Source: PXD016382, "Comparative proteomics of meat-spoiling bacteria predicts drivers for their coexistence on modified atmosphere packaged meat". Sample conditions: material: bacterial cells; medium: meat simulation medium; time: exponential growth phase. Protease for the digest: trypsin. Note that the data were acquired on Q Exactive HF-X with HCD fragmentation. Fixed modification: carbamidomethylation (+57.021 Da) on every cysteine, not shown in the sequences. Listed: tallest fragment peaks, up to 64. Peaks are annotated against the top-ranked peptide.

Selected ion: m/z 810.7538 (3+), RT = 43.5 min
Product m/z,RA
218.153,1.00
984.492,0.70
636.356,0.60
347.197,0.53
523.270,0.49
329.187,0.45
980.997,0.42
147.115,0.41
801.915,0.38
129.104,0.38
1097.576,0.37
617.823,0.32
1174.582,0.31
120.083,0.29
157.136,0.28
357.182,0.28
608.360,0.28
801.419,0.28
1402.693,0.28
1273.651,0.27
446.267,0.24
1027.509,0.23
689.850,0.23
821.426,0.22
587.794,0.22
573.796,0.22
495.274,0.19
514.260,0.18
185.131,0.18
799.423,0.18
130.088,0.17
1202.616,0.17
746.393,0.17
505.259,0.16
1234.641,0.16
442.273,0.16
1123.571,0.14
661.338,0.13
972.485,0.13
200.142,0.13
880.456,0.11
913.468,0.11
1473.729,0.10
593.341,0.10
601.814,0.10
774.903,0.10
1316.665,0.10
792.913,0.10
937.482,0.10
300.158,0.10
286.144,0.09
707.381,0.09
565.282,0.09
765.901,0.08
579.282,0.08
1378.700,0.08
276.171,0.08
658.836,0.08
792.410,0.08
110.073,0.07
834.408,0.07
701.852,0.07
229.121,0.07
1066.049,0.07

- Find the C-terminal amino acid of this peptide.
  R = arginine.

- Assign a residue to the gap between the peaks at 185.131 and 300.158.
  The distance between the peaks is 115.027, which fits the residue mass of aspartate (D), 115.027.

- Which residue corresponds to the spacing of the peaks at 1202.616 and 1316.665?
  Observed difference: 114.049. Matching residue: asparagine (N). Residue mass: 114.043.

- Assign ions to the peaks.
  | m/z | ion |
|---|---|
| 157.136 | a2 |
| 185.131 | b2 |
| 276.171 | y2 |
| 300.158 | b3 |
| 329.187 | a4 |
| 357.182 | b4 |
| 601.814 | y11++ |
| 658.836 | y12++ |
| 765.901 | y14++ |
| 821.426 | y15-NH3++ |
| 834.408 | y7 |
| 880.456 | y16++ |
| 937.482 | y17++ |
| 972.485 | y18-NH3++ |
| 980.997 | y18++ |
| 1066.049 | y20++ |
| 1123.571 | y21++ |
| 1202.616 | y11 |
| 1316.665 | y12 |

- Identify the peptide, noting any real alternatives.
  ALDGISNTQTINPTGLGKDEETR [99%]

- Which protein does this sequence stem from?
  Formate acetyltransferase (pflB, A0AAW8RFT6, Carnobacterium divergens), residues 653 to 675; it is shared, with other genes numbering 1.